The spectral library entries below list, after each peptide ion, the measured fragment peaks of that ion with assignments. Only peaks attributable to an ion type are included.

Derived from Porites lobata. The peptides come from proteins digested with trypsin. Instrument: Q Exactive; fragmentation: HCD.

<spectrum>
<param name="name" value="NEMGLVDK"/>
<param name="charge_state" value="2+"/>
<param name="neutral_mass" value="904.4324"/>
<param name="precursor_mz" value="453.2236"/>
<MZ>72.08 84.04 84.08 86.10 87.06 88.04 102.06 104.05 129.10 130.09 147.11 216.10 226.08 244.09 244.13 262.14 302.15 361.21 531.31 662.35</MZ>
<h>39 10 27 100 61 70 36 43 42 29 54 83 42 48 12 65 29 42 74 60</h>
<ann>"immonium V" "immonium E-H2O" "immonium K-NH3" "immonium L/I" "a1" "immonium D" "immonium E" "immonium M" "y1-H2O" "y1-NH3" "y1" "a2" "b2-H2O" "b2" "y2-H2O" "y2" "internal-MGL" "y3" "y5" "y6"</ann>
</spectrum>
Certainty: confident

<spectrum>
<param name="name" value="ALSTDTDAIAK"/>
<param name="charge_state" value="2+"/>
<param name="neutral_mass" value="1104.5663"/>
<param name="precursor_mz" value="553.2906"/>
<MZ>84.08 86.10 129.10 130.09 147.11 157.13 185.13 189.09 201.12 218.15 272.16 402.27 618.35 733.37 834.42 921.45</MZ>
<h>7 100 12 6 13 90 41 6 6 10 5 5 9 12 9 27</h>
<ann>"immonium K-NH3" "immonium L/I" "y1-H2O" "y1-NH3" "y1" "a2" "b2" "internal-ST" "y2-NH3" "y2" "b3" "y4" "y6" "y7" "y8" "y9"</ann>
</spectrum>
Certainty: confident